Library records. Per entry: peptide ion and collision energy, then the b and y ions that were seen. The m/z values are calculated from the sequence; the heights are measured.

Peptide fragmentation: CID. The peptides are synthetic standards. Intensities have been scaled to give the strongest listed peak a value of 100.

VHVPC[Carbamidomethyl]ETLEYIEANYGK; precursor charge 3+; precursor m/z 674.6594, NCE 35
{614.7870, 100} = b_10++
{735.8503, 59} = b_12++
{552.2776, 57} = y_5+
{794.4043, 46} = y_7+
{681.3203, 41} = y_6+
{533.2553, 40} = b_9++
{481.2405, 35} = y_4+
{771.3689, 34} = b_13++
{957.4677, 33} = y_8+
{1065.5034, 26} = b_9+
{909.9220, 26} = b_15++
{828.3903, 20} = b_14++
{795.3613, 19} = y_13++
{479.2375, 18} = y_8++
{1228.5667, 15} = b_10+
{367.1976, 15} = y_3+
{938.4327, 14} = b_16++
{1086.5103, 12} = y_9+
{936.4608, 12} = b_8+
{722.3290, 11} = b_6+
{468.7340, 11} = b_8++
{397.7058, 10} = y_7++
{600.3008, 10} = y_10++
{823.3767, 9} = b_7+
{336.2030, 7} = b_3+
{543.7587, 7} = y_9++
{893.4218, 6} = y_15++
{412.1920, 5} = b_7++
{650.8246, 5} = y_11++
{204.1343, 4} = y_2+
{593.2864, 3} = b_5+
{843.8876, 3} = y_14++
{715.3459, 3} = y_12++
{237.1346, 3} = b_2+
{297.1469, 3} = b_5++
{433.2558, 1} = b_4+
{1341.6508, 1} = b_11+
{1199.5942, 1} = y_10+
{341.1638, 1} = y_6++
{961.9513, 1} = y_16++
{217.1315, 1} = b_4++
{1300.6420, 1} = y_11+
{241.1239, 1} = y_4++
{1470.6934, 1} = b_12+

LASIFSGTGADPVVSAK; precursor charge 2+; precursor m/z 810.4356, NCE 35
{1088.5582, 100} = y_12+
{843.4570, 98} = y_9+
{1001.5262, 82} = y_11+
{600.3715, 73} = y_6+
{1235.6266, 71} = y_13+
{715.3985, 57} = y_7+
{944.5048, 43} = y_10+
{786.4356, 38} = y_8+
{1020.4996, 37} = b_11+
{305.1819, 28} = y_3+
{1315.6892, 23} = b_14+
{905.4727, 18} = b_10+
{777.4141, 14} = b_8+
{718.3750, 14} = y_15++
{404.2504, 14} = y_4+
{532.3130, 11} = b_5+
{618.3170, 10} = y_13++
{674.8590, 10} = y_14++
{1216.6208, 9} = b_13+
{619.3450, 8} = b_6+
{676.3665, 5} = b_7+
{385.2445, 5} = b_4+
{1402.7213, 5} = b_15+
{272.1605, 4} = b_3+
{834.4356, 4} = b_9+
{1473.7584, 4} = b_16+
{1348.7107, 2} = y_14+
{1435.7427, 2} = y_15+
{544.7828, 2} = y_12++
{753.8936, 2} = y_16++
{503.3188, 1} = y_5+
{501.2667, 1} = y_11++
{1117.5524, 1} = b_12+
{422.2322, 1} = y_9++
{393.7214, 1} = y_8++

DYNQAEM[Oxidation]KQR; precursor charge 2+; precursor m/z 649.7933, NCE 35
{592.2361, 100} = b_5+
{592.2798, 100} = y_9++
{510.7482, 24} = y_8++
{778.3876, 24} = y_6+
{578.3079, 19} = y_4+
{707.3505, 17} = y_5+
{303.1775, 11} = y_2+
{431.2725, 8} = y_3+
{521.1990, 6} = b_4+
{906.4462, 6} = y_7+
{721.2787, 5} = b_6+
{1124.4677, 5} = b_9+
{453.7267, 4} = y_7++
{1020.4891, 4} = y_8+
{393.1405, 4} = b_3+
{279.0975, 3} = b_2+
{868.3141, 3} = b_7+
{996.4091, 1} = b_8+
{498.7082, 1} = b_8++
{354.1789, 1} = y_5++

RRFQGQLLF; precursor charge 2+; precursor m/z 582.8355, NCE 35
{500.2960, 100} = b_8++
{443.7539, 71} = b_7++
{387.2119, 30} = b_6++
{999.5847, 23} = b_8+
{279.1703, 11} = y_2+
{852.4614, 9} = y_7+
{313.2095, 8} = b_2+
{323.1826, 5} = b_5++
{460.2779, 5} = b_3+
{886.5006, 4} = b_7+
{645.3580, 4} = b_5+
{773.4165, 4} = b_6+
{166.0863, 4} = y_1+
{392.2544, 4} = y_3+
{1008.5625, 3} = y_8+
{294.6719, 3} = b_4++
{705.3930, 2} = y_6+
{520.3130, 1} = y_4+
{588.3365, 1} = b_4+
{504.7849, 1} = y_8++